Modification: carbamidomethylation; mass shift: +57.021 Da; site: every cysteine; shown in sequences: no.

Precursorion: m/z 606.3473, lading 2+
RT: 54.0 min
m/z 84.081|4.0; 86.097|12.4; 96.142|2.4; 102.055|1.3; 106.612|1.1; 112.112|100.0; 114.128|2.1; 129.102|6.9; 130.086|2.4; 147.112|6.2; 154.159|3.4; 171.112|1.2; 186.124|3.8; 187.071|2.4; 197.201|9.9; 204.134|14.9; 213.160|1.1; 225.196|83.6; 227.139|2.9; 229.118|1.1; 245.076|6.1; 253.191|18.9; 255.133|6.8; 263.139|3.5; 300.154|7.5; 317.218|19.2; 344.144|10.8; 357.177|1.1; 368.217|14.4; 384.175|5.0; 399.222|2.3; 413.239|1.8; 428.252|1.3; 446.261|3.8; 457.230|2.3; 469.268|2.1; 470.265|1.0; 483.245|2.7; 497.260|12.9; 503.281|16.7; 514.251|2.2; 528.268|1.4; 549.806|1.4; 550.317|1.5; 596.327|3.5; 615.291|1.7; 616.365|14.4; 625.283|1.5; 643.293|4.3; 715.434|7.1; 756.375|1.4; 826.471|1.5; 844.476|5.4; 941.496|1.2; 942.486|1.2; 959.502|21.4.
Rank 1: (+26)-ILDEVLGELGK [80%]
Neutral mass: 1210.680 Da
Fragment annotation:
m/z 84.081|4.0 (immonium K-NH3); 86.097|12.4 (immonium L/I); 96.142|2.4 (unknown); 102.055|1.3 (immonium E); 106.612|1.1 (unknown); 112.112|100.0 (a1); 114.128|2.1 (unknown); 129.102|6.9 (y1-H2O); 130.086|2.4 (y1-NH3); 147.112|6.2 (y1); 154.159|3.4 (unknown); 171.112|1.2 (internal-LG); 186.124|3.8 (y2-H2O); 187.071|2.4 (internal-GE); 197.201|9.9 (unknown); 204.134|14.9 (y2); 213.160|1.1 (internal-VL); 225.196|83.6 (a2); 227.139|2.9 (unknown); 229.118|1.1 (internal-LD); 245.076|6.1 (internal-DE); 253.191|18.9 (b2); 255.133|6.8 (unknown); 263.139|3.5 (unknown); 300.154|7.5 (internal-LGE); 317.218|19.2 (y3); 344.144|10.8 (internal-DEV); 357.177|1.1 (internal-GELG); 368.217|14.4 (b3); 384.175|5.0 (unknown); 399.222|2.3 (internal-EVLG); 413.239|1.8 (internal-LGEL); 428.252|1.3 (y4-H2O); 446.261|3.8 (y4); 457.230|2.3 (internal-LDEV); 469.268|2.1 (a4); 470.265|1.0 (unknown); 483.245|2.7 (unknown); 497.260|12.9 (b4); 503.281|16.7 (y5); 514.251|2.2 (unknown); 528.268|1.4 (unknown); 549.806|1.4 (unknown); 550.317|1.5 (unknown); 596.327|3.5 (b5); 615.291|1.7 (unknown); 616.365|14.4 (y6); 625.283|1.5 (unknown); 643.293|4.3 (unknown); 715.434|7.1 (y7); 756.375|1.4 (unknown); 826.471|1.5 (y8-H2O); 844.476|5.4 (y8); 941.496|1.2 (y9-H2O); 942.486|1.2 (unknown); 959.502|21.4 (y9).

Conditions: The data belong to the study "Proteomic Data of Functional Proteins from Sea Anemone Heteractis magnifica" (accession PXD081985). Tissue lysed in urea buffer with protease inhibitors, 10 kDa ultrafiltration, TCEP reduction, iodoacetamide alkylation, acetone precipitation, trypsin digestion, C18 desalting; Easy-nanoLC 1200 with Q Exactive Plus, positive mode, HCD data-dependent acquisition. Sample details: organism: Heteractis magnifica; material: tentacle tissue. Proteins were proteolysed with trypsin. The technique used to fragment the peptides was HCD.